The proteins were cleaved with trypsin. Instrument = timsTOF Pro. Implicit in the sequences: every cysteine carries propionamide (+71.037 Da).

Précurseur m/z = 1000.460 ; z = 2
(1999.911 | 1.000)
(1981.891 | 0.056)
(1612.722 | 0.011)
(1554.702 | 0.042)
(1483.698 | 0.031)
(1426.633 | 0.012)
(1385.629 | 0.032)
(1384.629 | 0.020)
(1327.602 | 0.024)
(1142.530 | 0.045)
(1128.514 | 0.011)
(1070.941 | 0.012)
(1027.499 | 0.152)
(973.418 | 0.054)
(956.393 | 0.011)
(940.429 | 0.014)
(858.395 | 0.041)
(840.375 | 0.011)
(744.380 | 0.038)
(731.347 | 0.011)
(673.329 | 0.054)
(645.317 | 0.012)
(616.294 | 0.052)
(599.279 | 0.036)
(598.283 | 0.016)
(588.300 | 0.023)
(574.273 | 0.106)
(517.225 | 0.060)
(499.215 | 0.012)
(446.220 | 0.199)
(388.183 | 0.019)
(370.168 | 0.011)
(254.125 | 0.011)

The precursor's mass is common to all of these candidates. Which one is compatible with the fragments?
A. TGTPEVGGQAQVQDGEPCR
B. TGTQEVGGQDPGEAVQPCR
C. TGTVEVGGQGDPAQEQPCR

B fits best.

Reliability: very strong, 99%
Interpreted peaks: 446.220 is y3, 574.273 is y4, 744.380 is y6, 1027.499 is y9, 1142.530 is y10, 1384.629 is y13, 1483.698 is y14, 1612.722 is y15, 388.183 is b4, 517.225 is b5, 616.294 is b6, 858.395 is b9, 973.418 is b10, 1426.633 is b15, 1554.702 is b16, 370.168 is b4-18, 499.215 is b5-18, 598.283 is b6-18, 840.375 is b9-18, 956.393 is b10-17, 588.300 is a6, 1999.911 is p, 1385.629 is y13 iso1